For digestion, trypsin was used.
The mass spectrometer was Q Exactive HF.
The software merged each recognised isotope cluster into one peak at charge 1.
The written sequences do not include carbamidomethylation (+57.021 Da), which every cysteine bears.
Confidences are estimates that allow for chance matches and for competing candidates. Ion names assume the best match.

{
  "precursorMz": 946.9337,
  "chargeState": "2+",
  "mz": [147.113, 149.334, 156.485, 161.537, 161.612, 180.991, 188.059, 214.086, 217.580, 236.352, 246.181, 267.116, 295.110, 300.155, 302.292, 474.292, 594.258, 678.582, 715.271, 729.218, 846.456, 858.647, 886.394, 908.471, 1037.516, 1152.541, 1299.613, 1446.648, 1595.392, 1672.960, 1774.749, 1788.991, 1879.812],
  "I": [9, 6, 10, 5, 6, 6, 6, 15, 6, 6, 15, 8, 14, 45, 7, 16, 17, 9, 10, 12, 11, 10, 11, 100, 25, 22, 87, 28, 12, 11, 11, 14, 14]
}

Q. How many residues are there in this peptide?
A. It has 16 residues.

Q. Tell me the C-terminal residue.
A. Lysine, K.

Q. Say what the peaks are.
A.
147.113  y1
246.181  y2
474.292  y4
908.471  y8
1037.516  y9
1152.541  y10
1299.613  y11
1446.648  y12
300.155  b3
594.258  b5
267.116  int FM(ox)-CO
295.110  int FM(ox)

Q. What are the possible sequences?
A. ADIFM(ox)FDEPSSYLDVK - near certain